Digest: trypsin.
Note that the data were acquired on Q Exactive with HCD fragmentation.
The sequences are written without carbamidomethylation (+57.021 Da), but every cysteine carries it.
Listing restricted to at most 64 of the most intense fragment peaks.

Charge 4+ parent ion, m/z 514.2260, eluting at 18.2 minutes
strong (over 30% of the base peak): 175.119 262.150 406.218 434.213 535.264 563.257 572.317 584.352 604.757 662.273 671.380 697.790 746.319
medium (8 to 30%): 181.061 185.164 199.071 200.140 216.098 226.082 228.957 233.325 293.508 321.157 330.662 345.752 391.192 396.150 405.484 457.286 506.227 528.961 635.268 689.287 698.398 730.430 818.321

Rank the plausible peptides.
GRGYEPADSRQSDEDESR
Match confidence: 0.99

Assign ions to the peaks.
b5 = 563.257, y10++ = 604.757, y11++ = 662.273, y13++ = 746.319, y2 = 262.150, b4 = 434.213, y12++ = 697.790, a5 = 535.264, y1 = 175.119, a4 = 406.218, y3 = 391.192, y5 = 635.268, y12-NH3++ = 689.287, internal QS = 216.098, y4 = 506.227, b6++ = 330.662

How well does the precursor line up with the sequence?
Theory gives m/z 514.2256; the error is then +0.8 ppm.

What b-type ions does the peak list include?
b4, b5 and b6.

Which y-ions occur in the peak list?
y1, y2, y3, y4, y5, y10, y11, y12 and y13.